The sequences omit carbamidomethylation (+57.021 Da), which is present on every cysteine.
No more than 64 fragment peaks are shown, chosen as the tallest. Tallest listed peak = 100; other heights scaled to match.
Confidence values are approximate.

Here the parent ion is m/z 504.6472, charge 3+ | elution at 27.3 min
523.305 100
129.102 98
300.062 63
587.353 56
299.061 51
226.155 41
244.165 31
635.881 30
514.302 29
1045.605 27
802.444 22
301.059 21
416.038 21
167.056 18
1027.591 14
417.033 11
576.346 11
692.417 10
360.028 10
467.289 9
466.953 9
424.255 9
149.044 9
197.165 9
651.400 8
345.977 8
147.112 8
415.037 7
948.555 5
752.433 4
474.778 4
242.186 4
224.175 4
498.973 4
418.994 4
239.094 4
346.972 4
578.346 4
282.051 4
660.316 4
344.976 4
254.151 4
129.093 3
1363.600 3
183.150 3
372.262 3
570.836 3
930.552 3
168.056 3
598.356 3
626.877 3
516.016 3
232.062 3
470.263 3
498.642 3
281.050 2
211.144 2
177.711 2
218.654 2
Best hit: KLPKPPVGPKPEPK (99%)
Monoisotopic mass: 1510.9235 Da | Mass error: -2.5 ppm | Intensity explained: 60% | Bonds covered: 10 of 13 | Protein: Signal-transducing adaptor protein 2 (STAP2, Q9UGK3) | Location: 347-360 | Organism: Homo sapiens | Residues whose order the peaks leave open: P6-V7, G8-P9, P11-E12
What each peak is:
523.305 100 y10++
129.102 98 y1-H2O
300.062 63 none
587.353 56 y11++
299.061 51 none
226.155 41 y2-H2O
244.165 31 y2
635.881 30 y12++
514.302 29 y10-H2O++
1045.605 27 y10
802.444 22 none
301.059 21 none
416.038 21 none
167.056 18 none
1027.591 14 y10-H2O
417.033 11 none
576.346 11 none
692.417 10 y13++
360.028 10 none
467.289 9 none
466.953 9 none
424.255 9 y12+++
149.044 9 none
197.165 9 none
651.400 8 none
345.977 8 none
147.112 8 y1
415.037 7 none
948.555 5 y9
752.433 4 y7
474.778 4 y9++
242.186 4 b2
224.175 4 b2-H2O
498.973 4 parent-NH3+++
418.994 4 none
239.094 4 none
346.972 4 none
578.346 4 y11-H2O++
282.051 4 none
660.316 4 none
344.976 4 none
254.151 4 int(PVG)
129.093 3 none
1363.600 3 none
183.150 3 int(LP-CO)
372.262 3 none
570.836 3 none
930.552 3 y9-H2O
168.056 3 none
598.356 3 y5
626.877 3 y12-H2O++
516.016 3 none
232.062 3 none
470.263 3 y4
498.642 3 parent-H2O+++
281.050 2 none
211.144 2 int(LP)
177.711 2 none
218.654 2 none

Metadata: The sample originates from Homo sapiens. MS/MS fragmentation: HCD.